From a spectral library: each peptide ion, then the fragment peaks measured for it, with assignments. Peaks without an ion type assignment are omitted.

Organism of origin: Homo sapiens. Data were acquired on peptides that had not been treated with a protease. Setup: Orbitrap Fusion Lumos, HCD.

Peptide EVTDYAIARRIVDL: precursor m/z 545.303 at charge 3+
132.102 / 2 y1
136.075 / 4 imm(Y)
189.087 / 2 internal-TD-CO
201.123 / 27 a2
211.107 / 7 b2-H2O
217.081 / 7 internal-TD
229.118 / 5 b2
247.128 / 2 y2
312.155 / 8 b3-H2O
421.763 / 2 y7++
427.183 / 3 b4-H2O
469.262 / 3 y12+++
478.305 / 4 y8++
513.823 / 20 y9++
595.355 / 49 y10++
643.863 / 1 y11-H2O++
644.362 / 2 y11-NH3++
652.869 / 52 y11++
685.382 / 2 b12-H2O++
694.389 / 5 b12++
703.392 / 100 y12++
742.894 / 1 b13-H2O++
743.396 / 1 b13-H2O++ isotope
752.925 / 4 y13++
825.491 / 1 y7-NH3
Estimated confidence: 0.99

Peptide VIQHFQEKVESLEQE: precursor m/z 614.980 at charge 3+
130.050 / 37 y1-H2O
148.060 / 100 y1
173.128 / 16 internal-SL-CO
185.165 / 48 a2
201.123 / 15 internal-SL
213.159 / 20 b2
229.118 / 10 internal-VE
243.133 / 8 internal-LE
258.108 / 75 y2-H2O
259.092 / 94 y2-NH3
276.118 / 34 y2
312.155 / 10 internal-ESL-H2O
330.165 / 8 internal-ESL
341.217 / 12 b3
388.134 / 19 y3-NH3
450.281 / 10 a4
478.277 / 18 b4
505.774 / 9 b8++
555.310 / 11 b9++
619.830 / 25 b10++
625.347 / 17 b5
654.338 / 20 b11-H2O++
663.345 / 38 b11++
710.883 / 21 b12-H2O++
719.887 / 30 b12++
753.402 / 33 b6
775.405 / 11 b13-H2O++
784.410 / 36 b13++
848.436 / 13 b14++
882.446 / 55 b7
1010.544 / 17 b8
1109.610 / 10 b9
1238.653 / 13 b10
Estimated confidence: 0.99

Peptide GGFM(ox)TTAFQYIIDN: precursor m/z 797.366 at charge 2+
120.081 / 32 imm(F)
133.061 / 57 y1
136.075 / 55 imm(Y)
199.180 / 8 internal-II-CO
201.123 / 13 internal-ID-CO
227.175 / 10 internal-II
229.118 / 38 internal-ID
230.076 / 20 y2-H2O
231.061 / 46 y2-NH3
248.087 / 100 y2
249.159 / 14 internal-YI-CO
262.118 / 18 b3
276.134 / 14 internal-FQ
277.154 / 18 internal-YI
292.128 / 9 internal-QY
342.201 / 9 internal-IID
343.160 / 10 y3-H2O
347.170 / 5 internal-AFQ
361.171 / 35 y3
409.152 / 17 b4
439.196 / 12 internal-FQY
446.203 / 5 b5-CH4SO
474.256 / 5 y4
492.191 / 5 b5-H2O
510.199 / 8 b5
510.236 / 7 internal-AFQY
552.282 / 10 internal-FQYI
593.240 / 10 b6-H2O
637.317 / 8 y5
664.274 / 24 b7-H2O
682.286 / 12 b7
811.344 / 13 b8-H2O
829.351 / 13 b8
939.403 / 14 b9-H2O
940.393 / 8 b9-NH3
957.409 / 33 b9
1102.466 / 16 b10-H2O
1103.453 / 9 b10-NH3
1120.471 / 38 b10
1215.549 / 9 b11-H2O
1233.561 / 13 b11
Estimated confidence: 0.99